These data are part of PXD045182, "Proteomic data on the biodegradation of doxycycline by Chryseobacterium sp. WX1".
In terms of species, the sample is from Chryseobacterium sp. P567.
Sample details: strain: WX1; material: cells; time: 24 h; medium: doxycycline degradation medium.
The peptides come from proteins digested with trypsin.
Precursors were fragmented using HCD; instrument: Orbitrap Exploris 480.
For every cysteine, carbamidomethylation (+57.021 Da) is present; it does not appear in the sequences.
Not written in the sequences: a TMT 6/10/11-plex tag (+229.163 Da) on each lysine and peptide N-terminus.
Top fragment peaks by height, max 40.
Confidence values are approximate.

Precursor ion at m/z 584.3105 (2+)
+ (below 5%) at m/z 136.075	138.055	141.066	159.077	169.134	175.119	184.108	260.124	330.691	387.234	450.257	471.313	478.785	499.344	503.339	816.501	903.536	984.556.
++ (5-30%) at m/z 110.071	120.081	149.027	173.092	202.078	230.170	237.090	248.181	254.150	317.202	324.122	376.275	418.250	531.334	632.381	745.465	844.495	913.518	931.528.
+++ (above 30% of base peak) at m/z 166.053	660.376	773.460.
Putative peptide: STLELASAM(+15.99)
Est. probability: 99%
Alternative assignments: none
Mods: oxidation on M9; Elemental formula: C46[13C]4H87N10[15N]O18S; Mass error: +0.7 ppm; Explained intensity: 83%; Bonds covered: 8 of 8; Precursor neutral mass: 1166.606 Da; Peptide ends: one end was not made by the enzyme
Assigned peaks: 166.053 [y1]; 237.090 [y2]; 324.122 [y3]; 317.202 [b1]; 418.250 [b2]; 531.334 [b3]; 660.376 [b4]; 773.460 [b5]; 844.495 [b6]; 931.528 [b7]; 173.092 [y2-CH4SO]; 260.124 [y3-CH4SO]; 913.518 [b7-H2O]; 984.556 [b8-H2O]; 503.339 [a3]; 632.381 [a4]; 745.465 [a5]; 816.501 [a6]; 903.536 [a7]; 141.066 [int. AS-H2O]; 159.077 [int. AS]; 230.170 [intact tag]